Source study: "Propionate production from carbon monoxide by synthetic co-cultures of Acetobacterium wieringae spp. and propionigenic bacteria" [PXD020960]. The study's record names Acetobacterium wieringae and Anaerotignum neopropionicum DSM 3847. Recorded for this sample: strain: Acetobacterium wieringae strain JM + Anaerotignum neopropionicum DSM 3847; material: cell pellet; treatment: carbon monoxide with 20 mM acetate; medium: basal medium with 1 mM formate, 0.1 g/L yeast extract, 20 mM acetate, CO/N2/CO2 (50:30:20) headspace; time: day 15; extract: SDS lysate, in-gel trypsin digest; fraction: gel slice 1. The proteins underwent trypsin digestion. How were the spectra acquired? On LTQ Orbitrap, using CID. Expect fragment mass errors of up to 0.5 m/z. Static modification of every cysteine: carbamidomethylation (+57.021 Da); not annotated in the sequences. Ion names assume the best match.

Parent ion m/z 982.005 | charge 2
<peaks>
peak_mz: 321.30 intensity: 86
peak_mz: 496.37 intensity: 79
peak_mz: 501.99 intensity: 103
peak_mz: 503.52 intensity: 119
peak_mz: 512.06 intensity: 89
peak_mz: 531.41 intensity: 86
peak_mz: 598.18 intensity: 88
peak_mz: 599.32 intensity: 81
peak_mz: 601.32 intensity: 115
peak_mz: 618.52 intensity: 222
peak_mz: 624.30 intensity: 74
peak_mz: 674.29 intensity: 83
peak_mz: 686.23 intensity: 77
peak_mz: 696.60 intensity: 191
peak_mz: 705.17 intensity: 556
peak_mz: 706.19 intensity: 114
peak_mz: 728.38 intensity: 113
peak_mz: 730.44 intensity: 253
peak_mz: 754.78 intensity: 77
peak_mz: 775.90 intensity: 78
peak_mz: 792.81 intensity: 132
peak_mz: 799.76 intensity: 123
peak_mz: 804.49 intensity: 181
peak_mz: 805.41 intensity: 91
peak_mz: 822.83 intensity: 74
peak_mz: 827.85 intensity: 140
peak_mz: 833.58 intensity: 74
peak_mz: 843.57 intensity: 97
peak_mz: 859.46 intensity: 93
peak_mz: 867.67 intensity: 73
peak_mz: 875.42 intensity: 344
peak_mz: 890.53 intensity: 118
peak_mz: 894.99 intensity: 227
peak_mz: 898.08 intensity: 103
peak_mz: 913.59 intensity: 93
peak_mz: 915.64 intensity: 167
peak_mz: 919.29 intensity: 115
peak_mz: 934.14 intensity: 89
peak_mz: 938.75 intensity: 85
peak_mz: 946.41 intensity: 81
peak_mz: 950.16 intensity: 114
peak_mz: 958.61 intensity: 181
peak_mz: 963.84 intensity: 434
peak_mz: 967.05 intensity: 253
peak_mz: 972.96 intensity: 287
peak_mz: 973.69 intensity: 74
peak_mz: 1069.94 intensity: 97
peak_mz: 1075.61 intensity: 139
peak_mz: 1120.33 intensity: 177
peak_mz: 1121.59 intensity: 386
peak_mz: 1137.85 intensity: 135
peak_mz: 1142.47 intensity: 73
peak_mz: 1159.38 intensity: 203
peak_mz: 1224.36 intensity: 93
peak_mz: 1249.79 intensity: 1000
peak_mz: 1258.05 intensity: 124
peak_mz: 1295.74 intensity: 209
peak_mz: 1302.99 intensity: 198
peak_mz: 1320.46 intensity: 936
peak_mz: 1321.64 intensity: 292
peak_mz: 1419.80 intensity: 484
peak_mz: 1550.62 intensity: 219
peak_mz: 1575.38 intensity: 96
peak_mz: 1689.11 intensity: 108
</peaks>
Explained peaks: 705.17 y6 | 804.49 y7 +V | 875.42 y8 +A | 1120.33 y10 +MN | 1249.79 y11 +E | 1320.46 y12 +A | 1419.80 y13 +V | 1550.62 y14 +M | 775.90 y14 2+ | 833.58 y15 2+ +D | 843.57 b8 | 1159.38 b11 +MNA | 601.32 y5-NH3 | 1142.47 b11-NH3 | 686.23 a7 | 946.41 y17 2+ or a9 | 972.96 p-H2O 2+ | 706.19 y6 isotope | 805.41 y7 isotope | 1321.64 y12 isotope
Likeliest peptide: ALLDMVAEMNAVSDDIKK (0.99)
PTMs: none; Chemical formula: C83H143N21O29S2; Calculated monoisotopic mass: 1961.9802 Da; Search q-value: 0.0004; Measured neutral mass: 1961.995 Da; Termini: one end was not made by the enzyme